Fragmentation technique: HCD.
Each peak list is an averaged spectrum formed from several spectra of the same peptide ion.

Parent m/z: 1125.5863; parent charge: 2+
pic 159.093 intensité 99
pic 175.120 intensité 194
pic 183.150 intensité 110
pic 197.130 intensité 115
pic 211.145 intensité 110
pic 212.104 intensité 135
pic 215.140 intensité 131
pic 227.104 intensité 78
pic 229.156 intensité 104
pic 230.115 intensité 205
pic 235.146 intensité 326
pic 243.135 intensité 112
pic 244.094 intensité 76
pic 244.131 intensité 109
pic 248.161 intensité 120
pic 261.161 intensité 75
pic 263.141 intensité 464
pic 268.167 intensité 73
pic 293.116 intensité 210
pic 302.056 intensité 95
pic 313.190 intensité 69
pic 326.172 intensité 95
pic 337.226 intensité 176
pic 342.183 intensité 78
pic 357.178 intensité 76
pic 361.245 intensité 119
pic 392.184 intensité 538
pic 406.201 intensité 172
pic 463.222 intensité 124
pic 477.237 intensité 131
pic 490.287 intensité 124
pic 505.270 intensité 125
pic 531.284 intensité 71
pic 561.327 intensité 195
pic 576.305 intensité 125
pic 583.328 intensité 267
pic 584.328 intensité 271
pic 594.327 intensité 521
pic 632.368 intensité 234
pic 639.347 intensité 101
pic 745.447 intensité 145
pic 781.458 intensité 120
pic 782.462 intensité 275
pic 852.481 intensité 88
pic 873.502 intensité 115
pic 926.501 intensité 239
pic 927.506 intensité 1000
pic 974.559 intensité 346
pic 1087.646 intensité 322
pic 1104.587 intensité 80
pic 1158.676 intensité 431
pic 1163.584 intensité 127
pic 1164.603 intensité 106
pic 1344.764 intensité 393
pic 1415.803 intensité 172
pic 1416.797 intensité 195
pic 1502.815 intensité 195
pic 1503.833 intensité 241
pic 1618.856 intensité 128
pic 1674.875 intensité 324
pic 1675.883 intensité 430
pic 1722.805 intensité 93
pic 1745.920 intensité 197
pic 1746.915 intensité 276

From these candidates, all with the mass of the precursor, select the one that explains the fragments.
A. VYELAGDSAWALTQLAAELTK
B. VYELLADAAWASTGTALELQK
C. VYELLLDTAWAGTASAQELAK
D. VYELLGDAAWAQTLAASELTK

Answer: A
Count the b and y ions that match: 19 for A, 4 for B, 4 for C and 8 for D.

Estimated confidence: 99%
Identified fragments:
159.09,W immonium
197.13,internal-LT-H2O
212.10,internal-TQ-H2O
215.14,internal-LT
230.12,internal-TQ
235.15,a2
243.14,internal-EL
244.09,internal-AGD
248.16,y2
263.14,b2
293.12,internal-YE
313.19,internal-QLA
357.18,internal-LAGD
361.25,y3
392.18,b3
406.20,internal-YEL
477.24,internal-YELA
490.29,y4
505.27,b4
561.33,y5
576.31,b5
632.37,y6
745.45,y7
873.50,y8
974.56,y9
1087.65,y10
1158.68,y11
1344.76,y12
1415.80,y13
1416.80,y13 isotope
1502.82,y14
1503.83,y14 isotope
1674.88,y16
1675.88,y16 isotope
1745.92,y17
1746.92,y17 isotope